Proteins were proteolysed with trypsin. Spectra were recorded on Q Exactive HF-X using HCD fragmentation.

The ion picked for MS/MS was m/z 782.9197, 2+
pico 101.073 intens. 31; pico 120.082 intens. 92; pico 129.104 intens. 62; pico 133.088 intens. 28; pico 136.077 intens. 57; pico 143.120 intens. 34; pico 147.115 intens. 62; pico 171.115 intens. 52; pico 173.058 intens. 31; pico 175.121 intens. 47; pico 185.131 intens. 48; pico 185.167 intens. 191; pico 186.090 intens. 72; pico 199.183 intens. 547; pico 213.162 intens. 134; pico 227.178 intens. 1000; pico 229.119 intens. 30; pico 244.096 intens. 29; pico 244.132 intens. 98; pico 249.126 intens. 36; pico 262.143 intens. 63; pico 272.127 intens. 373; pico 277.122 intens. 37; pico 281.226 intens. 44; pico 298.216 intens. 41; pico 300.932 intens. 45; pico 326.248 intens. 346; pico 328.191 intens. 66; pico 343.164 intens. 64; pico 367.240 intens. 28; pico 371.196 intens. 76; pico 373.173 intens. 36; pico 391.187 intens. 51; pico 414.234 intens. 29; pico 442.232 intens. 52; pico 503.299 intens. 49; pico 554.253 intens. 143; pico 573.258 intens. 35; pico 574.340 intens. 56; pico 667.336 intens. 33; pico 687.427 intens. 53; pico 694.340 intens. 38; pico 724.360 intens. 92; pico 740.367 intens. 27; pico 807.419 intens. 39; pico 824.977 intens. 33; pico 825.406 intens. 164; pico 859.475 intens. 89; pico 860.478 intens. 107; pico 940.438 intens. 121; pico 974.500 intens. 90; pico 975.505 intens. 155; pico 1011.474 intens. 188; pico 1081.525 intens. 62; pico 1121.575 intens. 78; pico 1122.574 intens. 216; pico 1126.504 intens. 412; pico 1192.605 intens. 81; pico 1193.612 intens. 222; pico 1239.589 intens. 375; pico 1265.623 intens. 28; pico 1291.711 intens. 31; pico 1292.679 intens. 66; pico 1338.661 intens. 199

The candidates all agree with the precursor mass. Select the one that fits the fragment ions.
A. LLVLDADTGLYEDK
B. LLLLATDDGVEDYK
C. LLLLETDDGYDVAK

LLVLDADTGLYEDK, listed as A. Number of matched b and y ions: 14 for A, 4 for B and 3 for C.

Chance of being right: 99%
Annotation: 129.104 = y1-H2O, 136.077 = imm Y, 143.120 = int. GL-CO, 147.115 = y1, 171.115 = int. GL, 185.167 = int. LV-CO, 199.183 = a2, 213.162 = int. LV, 227.178 = b2, 229.119 = int. LD, 244.132 = y2-H2O, 262.143 = y2, 326.248 = b3, 328.191 = int. VLD, 373.173 = y3-H2O, 391.187 = y3, 554.253 = y4, 667.336 = y5, 724.360 = y6, 825.406 = y7, 940.438 = y8, 1011.474 = y9, 1126.504 = y10, 1239.589 = y11, 1338.661 = y12
Probably co-isolated: DGVVAFDGDIASLQR/2 at m/z 781.90, with 173.058 = b2, 175.121 = y1, 272.127 = b3, 371.196 = b4, 442.232 = b5, 503.299 = y4, 574.340 = y5, 687.427 = y6, 859.475 = y8, 974.500 = y9, 1121.575 = y10, 1192.605 = y11